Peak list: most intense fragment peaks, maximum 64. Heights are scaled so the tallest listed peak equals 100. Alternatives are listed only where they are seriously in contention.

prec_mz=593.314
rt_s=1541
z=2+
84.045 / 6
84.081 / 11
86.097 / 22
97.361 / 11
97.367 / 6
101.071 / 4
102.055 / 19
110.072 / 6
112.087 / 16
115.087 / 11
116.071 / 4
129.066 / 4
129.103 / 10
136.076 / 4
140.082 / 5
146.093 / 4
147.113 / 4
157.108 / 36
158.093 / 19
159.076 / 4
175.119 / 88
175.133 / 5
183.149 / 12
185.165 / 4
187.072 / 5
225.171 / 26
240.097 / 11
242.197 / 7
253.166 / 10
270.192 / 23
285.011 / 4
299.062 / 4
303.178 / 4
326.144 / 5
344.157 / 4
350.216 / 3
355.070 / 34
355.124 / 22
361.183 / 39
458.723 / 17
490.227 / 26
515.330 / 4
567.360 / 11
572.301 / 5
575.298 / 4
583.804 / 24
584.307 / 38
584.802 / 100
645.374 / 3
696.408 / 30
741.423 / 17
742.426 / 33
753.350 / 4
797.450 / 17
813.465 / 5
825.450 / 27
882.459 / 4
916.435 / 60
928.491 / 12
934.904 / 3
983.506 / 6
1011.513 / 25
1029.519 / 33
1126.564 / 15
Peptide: RLPSIEEGER [firm]
PTMs: none
Elemental formula: C49H84N16O18
Calculated monoisotopic mass: 1184.6149 Da
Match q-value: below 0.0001
Taxon: Paracoccus denitrificans
Order not fixed by the main ion series: P3-I5
Peak assignments: [(175.119, "y1"), (361.183, "y3"), (490.227, "y4"), (916.435, "y8"), (458.723, "y8++"), (1029.519, "y9"), (270.192, "b2"), (567.360, "b5"), (696.408, "b6"), (825.450, "b7"), (882.459, "b8"), (1011.513, "b9"), (157.108, "y1-H2O"), (158.093, "y1-NH3"), (344.157, "y3-NH3"), (253.166, "b2-NH3"), (350.216, "b3-NH3"), (242.197, "a2"), (797.450, "a7"), (584.307, "prec-H2O++"), (584.802, "prec-NH3++"), (159.076, "internal-EG-CO"), (187.072, "internal-EG"), (84.045, "immonium E-H2O"), (86.097, "immonium L/I"), (102.055, "immonium E"), (112.087, "immonium R-NH3")]

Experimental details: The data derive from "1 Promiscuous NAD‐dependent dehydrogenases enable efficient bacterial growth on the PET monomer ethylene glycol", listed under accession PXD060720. The biological source of the sample is Paracoccus denitrificans SD1. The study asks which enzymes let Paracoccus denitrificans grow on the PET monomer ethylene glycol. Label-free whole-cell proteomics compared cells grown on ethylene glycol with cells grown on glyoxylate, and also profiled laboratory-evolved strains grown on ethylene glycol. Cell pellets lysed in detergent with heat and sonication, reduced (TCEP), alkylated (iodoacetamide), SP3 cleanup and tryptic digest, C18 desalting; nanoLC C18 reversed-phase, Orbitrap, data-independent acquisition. Enzymatic digestion was performed using trypsin. Which instrument and fragmentation? Orbitrap Exploris 480 and HCD.